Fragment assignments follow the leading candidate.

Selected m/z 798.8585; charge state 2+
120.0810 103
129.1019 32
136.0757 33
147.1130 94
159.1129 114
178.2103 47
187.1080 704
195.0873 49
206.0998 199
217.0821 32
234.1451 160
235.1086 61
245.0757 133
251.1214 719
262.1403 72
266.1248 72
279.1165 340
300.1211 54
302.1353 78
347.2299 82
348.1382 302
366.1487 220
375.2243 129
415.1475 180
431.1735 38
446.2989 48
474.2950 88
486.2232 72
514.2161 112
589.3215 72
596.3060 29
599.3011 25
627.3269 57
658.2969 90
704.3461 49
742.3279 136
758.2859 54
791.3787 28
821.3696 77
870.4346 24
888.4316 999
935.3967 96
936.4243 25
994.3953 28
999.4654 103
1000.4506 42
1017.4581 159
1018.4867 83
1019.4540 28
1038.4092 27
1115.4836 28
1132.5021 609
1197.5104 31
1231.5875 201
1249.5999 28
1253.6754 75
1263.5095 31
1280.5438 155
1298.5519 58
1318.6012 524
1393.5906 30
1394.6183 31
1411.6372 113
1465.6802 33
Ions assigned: 120.0810 is imm(F), 129.1019 is y1-H2O, 147.1130 is y1, 159.1129 is int SV-CO, 187.1080 is int SV, 217.0821 is int DE-CO, 235.1086 is int FS, 245.0757 is int DE, 251.1214 is a2, 262.1403 is y2, 279.1165 is b2, 300.1211 is int PSD, 302.1353 is int SVD, 348.1382 is b3-H2O, 366.1487 is b3, 375.2243 is y3, 415.1475 is int PSDD, 474.2950 is y4, 514.2161 is int PSDDV, 589.3215 is y5, 704.3461 is y6, 791.3787 is y7, 888.4316 is y8, 999.4654 is y9-H2O, 1000.4506 is y9-NH3, 1115.4836 is y10-NH3, 1132.5021 is y10, 1318.6012 is y12, 1465.6802 is y13
Putative IDs:
  MFSVDEPSDDVLDK [99%]
Monoisotopic mass: 1595.7025 Da
Mass error: -0.0 ppm
Intensity explained: 71%
Backbone bonds with an ion: 12 of 13
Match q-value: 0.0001
Protein: La-related protein 7 (LOC113497759, A0A7E5VYS1)
Order taken from the database: D5-E6

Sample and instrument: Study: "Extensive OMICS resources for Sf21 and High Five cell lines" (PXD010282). Species listed for the study: Spodoptera frugiperda and Trichoplusia ni. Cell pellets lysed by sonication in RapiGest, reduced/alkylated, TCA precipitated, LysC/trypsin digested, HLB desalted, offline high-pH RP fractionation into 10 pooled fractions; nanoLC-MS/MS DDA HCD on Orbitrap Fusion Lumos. The sample: strain: High Five; material: cells; extract: tryptic peptides, high pH reversed-phase prefractionated; method: MaxQuant Andromeda peak list, HCD FTMS. Enzyme used for proteolysis: trypsin. Where isotope peaks gave a fragment's charge, it was converted to its singly charged m/z.